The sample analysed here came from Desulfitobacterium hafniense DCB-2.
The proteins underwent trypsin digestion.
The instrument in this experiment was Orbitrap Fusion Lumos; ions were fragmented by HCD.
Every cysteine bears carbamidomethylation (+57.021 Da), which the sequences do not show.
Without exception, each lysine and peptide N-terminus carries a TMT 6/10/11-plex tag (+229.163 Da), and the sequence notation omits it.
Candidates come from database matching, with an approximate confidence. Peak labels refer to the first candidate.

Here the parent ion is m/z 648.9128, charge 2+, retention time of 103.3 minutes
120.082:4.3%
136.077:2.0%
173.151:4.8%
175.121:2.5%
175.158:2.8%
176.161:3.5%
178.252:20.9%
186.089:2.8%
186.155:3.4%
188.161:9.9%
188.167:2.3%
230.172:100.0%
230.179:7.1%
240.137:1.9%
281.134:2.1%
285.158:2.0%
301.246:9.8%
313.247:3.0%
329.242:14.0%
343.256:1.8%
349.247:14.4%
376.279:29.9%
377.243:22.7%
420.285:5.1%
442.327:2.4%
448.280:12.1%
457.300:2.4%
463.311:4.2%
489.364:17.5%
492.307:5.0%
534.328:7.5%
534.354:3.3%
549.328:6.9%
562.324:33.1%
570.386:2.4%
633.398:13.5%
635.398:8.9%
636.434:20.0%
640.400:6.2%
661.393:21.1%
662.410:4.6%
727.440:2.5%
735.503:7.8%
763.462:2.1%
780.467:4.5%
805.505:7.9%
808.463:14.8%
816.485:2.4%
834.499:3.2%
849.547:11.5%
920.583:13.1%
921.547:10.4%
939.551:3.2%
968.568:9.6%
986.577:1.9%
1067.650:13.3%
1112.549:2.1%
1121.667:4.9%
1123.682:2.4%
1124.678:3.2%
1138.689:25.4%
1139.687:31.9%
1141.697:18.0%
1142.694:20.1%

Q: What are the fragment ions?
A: y1 376.279; y2 489.364; y3 636.434; y4 735.503; y5 849.547; y6 920.583; b1 377.243; b2 448.280; b3 562.324; b4 661.393; b5 808.463; b6 921.547; a1 349.247; a2 420.285; a3 534.328; a4 633.398; a5 780.467; parent-NH3 2+ 640.400; internal ANV 285.158; imm(F) 120.082; whole tag 230.172

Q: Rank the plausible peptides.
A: FANVFLK 0.99
Likely also present: VYGLTASK [z=2] - y2 463.311; b2 492.307; y3 534.354; b3 549.328; y4 635.398; b4 662.410; b5 763.462; y6 805.505; b6 834.499; y7 968.568